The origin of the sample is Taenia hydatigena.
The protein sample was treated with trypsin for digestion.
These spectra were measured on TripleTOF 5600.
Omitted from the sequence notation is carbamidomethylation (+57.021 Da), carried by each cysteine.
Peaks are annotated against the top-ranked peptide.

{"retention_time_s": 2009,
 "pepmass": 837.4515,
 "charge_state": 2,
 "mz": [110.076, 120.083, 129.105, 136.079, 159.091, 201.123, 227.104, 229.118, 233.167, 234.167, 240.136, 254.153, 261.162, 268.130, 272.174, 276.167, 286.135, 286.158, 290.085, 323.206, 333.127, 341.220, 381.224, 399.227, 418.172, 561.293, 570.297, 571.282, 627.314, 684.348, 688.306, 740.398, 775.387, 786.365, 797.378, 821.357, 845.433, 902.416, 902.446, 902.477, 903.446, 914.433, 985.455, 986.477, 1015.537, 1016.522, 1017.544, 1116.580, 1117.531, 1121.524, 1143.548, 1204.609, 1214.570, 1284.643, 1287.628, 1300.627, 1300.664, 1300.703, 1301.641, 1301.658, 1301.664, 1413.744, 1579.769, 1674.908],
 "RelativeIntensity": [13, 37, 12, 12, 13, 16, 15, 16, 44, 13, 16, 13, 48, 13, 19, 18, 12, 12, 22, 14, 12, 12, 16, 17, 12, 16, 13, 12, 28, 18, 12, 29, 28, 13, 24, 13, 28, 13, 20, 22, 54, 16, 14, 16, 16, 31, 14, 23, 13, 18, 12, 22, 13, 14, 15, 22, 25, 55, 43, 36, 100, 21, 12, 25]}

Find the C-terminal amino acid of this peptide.
Arginine, written R.

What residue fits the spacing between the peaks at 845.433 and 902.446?
The observed gap, 57.013, agrees with the residue mass of glycine (G), 57.021.

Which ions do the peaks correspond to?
[(272.174, "y2"), (570.297, "y5"), (627.314, "y6"), (845.433, "y8"), (902.446, "y9"), (1015.537, "y10"), (1116.580, "y11"), (1300.664, "y13"), (1413.744, "y14"), (261.162, "b2"), (233.167, "a2"), (399.227, "internal-IPST"), (120.083, "immonium F"), (1301.658, "y13 isotope")]

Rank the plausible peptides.
LFIPSTIGAFGPNSPR, 0.99

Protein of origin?
L-threonine 3-dehydrogenase mitochondrial (TcWFU_005134, A0ABR4QDP1, Taenia crassiceps), residues 152 to 167; the same sequence is also encoded elsewhere (other genes: 1).

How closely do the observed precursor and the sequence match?
The expected m/z is 837.4541, making the error -3.1 ppm.

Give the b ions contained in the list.
b2.